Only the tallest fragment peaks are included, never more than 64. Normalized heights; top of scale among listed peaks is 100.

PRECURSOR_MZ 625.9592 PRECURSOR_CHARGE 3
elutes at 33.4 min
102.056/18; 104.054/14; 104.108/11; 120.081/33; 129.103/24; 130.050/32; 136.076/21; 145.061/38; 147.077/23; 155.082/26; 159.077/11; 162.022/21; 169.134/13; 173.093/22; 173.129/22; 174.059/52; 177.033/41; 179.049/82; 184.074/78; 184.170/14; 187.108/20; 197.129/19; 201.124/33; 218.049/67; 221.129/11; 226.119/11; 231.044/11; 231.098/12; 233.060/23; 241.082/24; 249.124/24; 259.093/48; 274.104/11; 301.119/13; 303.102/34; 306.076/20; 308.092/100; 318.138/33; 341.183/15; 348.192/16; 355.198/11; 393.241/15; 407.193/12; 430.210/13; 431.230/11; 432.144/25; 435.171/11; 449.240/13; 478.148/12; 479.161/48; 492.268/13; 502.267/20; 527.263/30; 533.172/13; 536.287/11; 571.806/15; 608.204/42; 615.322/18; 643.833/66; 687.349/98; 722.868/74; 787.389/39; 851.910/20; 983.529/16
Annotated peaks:
y1 +Q 147.08
y6²⁺ 393.24
y9²⁺ +GND 536.29
y10²⁺ +A 571.81
y11²⁺ +S 615.32
y12²⁺ +G 643.83
y13²⁺ +S 687.35
y14²⁺ +A 722.87
y15²⁺ +E 787.39
y16²⁺ +E 851.91
b1 +[Acetyl]-M 174.06
b2 +E 303.10
b3 +E 432.14
y1-NH3 130.05
imm(E) 102.06
imm(M) 104.05
Possible sequences:
  [Acetyl]-MEEASGSAGNDRVRNLQ - confident, 99%
Modified residues: acetylation on the N-terminus
Theoretical neutral mass: 1874.8541 Da
Explained intensity: 31%
Cleavages seen: 10 of 16
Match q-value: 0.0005
Protein: Vesicle-associated membrane protein 8 (Vamp8, O70404)
Residues: 1-17
Precursor neutral mass: 1874.856 Da
Order taken from the database: G9-D11, R12-L16

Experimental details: This sample is of Mus musculus origin. Sample details: material: liver; strain: C57BL/KS; genotype: Lepr db/+; health: lean control; time: age 15 weeks. The experiment did not involve protease digestion of the sample. Ions fragmented via HCD.